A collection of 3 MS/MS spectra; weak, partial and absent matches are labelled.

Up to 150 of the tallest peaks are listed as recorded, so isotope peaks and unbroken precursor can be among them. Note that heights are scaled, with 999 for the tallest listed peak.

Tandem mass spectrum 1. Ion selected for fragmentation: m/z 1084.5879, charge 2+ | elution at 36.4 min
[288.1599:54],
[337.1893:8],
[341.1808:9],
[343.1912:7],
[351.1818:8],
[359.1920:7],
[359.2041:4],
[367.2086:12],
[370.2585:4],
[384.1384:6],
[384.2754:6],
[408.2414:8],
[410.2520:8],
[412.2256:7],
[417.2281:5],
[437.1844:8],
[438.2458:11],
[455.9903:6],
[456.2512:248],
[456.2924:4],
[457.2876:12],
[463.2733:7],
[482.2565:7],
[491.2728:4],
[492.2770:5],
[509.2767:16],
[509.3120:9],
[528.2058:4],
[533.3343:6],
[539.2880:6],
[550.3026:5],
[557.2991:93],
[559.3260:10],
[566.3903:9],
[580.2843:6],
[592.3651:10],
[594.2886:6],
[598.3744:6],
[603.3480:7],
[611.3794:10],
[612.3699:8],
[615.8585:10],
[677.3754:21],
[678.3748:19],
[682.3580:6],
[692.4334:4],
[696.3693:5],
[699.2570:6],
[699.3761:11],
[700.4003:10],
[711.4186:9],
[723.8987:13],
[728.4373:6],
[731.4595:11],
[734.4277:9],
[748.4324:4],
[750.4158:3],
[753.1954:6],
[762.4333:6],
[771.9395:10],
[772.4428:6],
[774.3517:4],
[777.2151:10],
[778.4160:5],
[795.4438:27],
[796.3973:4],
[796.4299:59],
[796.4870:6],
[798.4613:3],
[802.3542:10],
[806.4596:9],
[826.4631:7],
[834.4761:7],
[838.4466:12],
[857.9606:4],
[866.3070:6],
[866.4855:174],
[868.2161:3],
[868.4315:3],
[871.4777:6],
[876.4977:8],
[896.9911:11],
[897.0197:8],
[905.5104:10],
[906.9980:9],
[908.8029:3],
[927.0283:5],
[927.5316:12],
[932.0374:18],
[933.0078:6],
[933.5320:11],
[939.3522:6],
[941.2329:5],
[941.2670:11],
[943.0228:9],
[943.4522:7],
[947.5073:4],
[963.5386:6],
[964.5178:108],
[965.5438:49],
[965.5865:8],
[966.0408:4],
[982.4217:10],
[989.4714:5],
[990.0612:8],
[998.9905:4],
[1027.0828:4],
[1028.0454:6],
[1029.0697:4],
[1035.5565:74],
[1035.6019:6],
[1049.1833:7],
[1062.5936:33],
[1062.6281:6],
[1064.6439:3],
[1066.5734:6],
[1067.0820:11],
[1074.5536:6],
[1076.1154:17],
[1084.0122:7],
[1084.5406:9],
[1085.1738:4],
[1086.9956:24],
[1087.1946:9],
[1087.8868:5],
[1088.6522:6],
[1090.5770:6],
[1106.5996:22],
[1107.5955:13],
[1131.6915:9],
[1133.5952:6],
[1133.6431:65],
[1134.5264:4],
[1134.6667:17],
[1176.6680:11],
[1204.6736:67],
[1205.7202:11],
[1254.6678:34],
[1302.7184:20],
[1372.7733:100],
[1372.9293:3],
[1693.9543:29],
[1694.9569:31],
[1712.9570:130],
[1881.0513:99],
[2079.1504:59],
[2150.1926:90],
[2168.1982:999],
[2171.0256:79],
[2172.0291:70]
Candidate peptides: {"LAKGPGGDVAPVAAPAPAATPAPTA": "fairly high"}
Modified residues: none; Monoisotopic mass: 2167.1637 Da
What each peak is: 288.1599 (y3); 337.1893 (int(APAP)); 341.1808 (y4-H2O); 359.1920 (y4); 438.2458 (y5-H2O); 456.2512 (y5); 509.2767 (int(PAPAAT)); 539.2880 (y6-H2O); 557.2991 (y6); 696.3693 (b8); 699.3761 (y8); 762.4333 (b18-NH3²⁺); 778.4160 (b9-NH3); 795.4438 (b9); 796.4299 (y9); 806.4596 (b19²⁺); 866.4855 (b10); 896.9911 (b21-NH3²⁺); 905.5104 (b21²⁺); 963.5386 (b11); 964.5178 (y11); 1028.0454 (y24²⁺); 1035.5565 (y12); 1062.5936 (b12); 1106.5996 (y13); 1107.5955 (y13 iso1); 1133.6431 (b13); 1204.6736 (b14); 1302.7184 (y15); 1372.7733 (b16); 1712.9570 (b20); 1881.0513 (b22); 2079.1504 (b24); 2168.1982 (precursor)

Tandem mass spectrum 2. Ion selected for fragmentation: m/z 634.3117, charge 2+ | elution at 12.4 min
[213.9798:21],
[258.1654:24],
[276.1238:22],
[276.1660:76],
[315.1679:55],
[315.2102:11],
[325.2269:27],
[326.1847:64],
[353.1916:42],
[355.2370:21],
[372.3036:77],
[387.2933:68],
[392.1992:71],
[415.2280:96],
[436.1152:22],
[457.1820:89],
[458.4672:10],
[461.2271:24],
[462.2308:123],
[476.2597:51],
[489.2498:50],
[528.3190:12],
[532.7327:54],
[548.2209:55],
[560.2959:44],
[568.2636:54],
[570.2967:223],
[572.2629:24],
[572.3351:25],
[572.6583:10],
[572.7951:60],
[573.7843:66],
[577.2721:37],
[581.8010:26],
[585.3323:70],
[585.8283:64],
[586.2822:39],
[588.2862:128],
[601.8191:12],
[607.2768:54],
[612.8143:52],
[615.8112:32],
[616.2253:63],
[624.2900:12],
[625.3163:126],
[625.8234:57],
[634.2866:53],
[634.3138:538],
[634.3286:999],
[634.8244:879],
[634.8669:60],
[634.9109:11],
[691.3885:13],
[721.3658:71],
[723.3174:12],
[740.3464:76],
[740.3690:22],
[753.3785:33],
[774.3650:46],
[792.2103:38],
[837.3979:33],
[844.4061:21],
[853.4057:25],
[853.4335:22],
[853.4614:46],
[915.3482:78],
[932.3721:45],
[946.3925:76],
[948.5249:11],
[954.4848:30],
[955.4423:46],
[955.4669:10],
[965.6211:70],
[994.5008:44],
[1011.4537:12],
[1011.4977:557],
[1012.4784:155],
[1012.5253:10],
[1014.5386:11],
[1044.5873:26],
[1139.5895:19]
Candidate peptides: {"[Carbamidomethyl]-AKGTLYDGETR": "medium", "AK[Carbamidomethyl]GTLYDGETR": "very low"}
Positional isomers that this scan does not fully resolve.
What each peak is, taking the likeliest candidate: 276.1660 (y2); 415.2280 (b4); 462.2308 (y4); 528.3190 (b5); 570.2967 (y10²⁺); 577.2721 (y5); 625.3163 (precursor-H2O²⁺); 625.8234 (precursor-H2O²⁺ iso1); 691.3885 (b6); 853.4057 (y7); 1011.4977 (y9); 1139.5895 (y10)

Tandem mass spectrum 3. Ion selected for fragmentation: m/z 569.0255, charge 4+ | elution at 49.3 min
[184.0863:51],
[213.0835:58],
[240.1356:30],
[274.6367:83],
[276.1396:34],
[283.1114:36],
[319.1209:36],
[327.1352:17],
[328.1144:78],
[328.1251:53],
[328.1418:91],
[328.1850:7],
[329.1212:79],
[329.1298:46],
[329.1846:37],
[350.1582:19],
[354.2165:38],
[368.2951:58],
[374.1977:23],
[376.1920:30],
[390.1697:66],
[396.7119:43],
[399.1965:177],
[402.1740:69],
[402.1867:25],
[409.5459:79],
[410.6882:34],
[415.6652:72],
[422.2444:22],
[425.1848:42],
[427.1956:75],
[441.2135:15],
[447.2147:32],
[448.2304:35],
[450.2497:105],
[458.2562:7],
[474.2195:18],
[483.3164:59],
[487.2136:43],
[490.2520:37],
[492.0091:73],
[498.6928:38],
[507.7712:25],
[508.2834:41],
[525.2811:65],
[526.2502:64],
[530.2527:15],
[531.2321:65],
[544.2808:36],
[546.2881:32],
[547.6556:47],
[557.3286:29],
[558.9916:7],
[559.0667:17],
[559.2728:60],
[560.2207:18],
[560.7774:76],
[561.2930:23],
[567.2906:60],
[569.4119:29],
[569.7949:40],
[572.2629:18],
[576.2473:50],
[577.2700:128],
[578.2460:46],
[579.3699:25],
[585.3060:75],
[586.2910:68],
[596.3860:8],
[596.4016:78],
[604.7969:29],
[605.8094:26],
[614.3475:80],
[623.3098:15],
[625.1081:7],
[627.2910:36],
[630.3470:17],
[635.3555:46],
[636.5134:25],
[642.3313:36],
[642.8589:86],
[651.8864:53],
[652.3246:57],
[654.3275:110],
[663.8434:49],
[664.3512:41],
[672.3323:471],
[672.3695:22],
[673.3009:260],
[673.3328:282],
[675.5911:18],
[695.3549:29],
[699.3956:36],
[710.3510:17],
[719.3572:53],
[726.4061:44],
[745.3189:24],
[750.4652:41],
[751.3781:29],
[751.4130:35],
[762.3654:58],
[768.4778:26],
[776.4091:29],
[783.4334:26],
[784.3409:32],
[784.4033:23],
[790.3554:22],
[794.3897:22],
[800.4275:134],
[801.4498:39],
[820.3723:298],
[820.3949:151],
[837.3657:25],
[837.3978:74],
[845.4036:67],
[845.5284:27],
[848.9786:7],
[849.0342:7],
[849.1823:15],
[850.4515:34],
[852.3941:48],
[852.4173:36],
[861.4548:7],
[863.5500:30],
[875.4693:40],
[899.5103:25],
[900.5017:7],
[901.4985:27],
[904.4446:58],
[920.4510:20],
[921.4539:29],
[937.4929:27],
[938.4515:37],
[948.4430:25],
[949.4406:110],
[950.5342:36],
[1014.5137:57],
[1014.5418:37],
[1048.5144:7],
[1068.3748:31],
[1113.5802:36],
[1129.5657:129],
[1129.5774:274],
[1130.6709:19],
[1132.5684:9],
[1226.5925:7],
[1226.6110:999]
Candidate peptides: {"WPYEPFQVPDDVKSHWSR": "high"}
Modified residues: none; Monoisotopic mass: 2272.0702 Da
What each peak is: 328.1144 (int(PDD)); 390.1697 (int(PYE)); 409.5459 (y10³⁺); 447.2147 (b3); 448.2304 (y3); 450.2497 (y7²⁺); 507.7712 (y8²⁺); 567.2906 (y4-H2O); 576.2473 (b4); 604.7969 (y10-H2O²⁺); 654.3275 (y11-H2O²⁺); 672.3323 (y5); 673.3009 (b5); 673.3328 (y5 iso1); 800.4275 (y6); 820.3723 (b6); 904.4446 (b15-H2O²⁺); 948.4430 (b7); 1014.5137 (y8); 1129.5657 (y9); 1226.6110 (y10)

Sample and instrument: Sample from Arabidopsis thaliana. The peptides result from digestion with trypsin. Instrument used: timsTOF Pro. Fragmentation used: CID.